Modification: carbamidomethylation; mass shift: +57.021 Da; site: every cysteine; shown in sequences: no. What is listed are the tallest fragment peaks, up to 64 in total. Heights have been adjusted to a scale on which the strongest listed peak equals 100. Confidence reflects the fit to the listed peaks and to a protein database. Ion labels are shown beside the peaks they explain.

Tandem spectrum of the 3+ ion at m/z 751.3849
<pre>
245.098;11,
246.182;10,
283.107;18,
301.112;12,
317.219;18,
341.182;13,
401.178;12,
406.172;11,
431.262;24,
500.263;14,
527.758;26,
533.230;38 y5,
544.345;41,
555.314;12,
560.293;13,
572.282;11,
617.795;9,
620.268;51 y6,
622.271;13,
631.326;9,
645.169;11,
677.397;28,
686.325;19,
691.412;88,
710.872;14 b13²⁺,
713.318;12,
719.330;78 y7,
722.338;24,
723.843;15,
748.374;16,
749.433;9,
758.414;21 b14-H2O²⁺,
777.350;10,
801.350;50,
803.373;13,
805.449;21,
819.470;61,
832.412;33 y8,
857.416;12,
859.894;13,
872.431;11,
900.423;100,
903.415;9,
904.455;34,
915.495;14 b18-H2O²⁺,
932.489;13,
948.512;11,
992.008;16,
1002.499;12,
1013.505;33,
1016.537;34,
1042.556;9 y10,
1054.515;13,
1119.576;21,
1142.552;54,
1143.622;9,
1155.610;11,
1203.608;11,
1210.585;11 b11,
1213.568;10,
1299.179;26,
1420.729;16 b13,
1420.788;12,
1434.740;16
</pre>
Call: GVNWASFHPTLPLIVSGADDR - very likely
Modified residues: none
Theoretical neutral mass: 2251.1386 Da
Precursor mass error: -2.5 ppm
Bond coverage: 5 of 20
Residues whose order the peaks leave open: G1-L11, P12-L13, G17-R21

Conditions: The analysed material came from Arabidopsis thaliana. Recorded for this sample: extract: IgG bead affinity purification, in-gel tryptic digest. Enzyme: trypsin. Tandem mass spectra were obtained on maXis.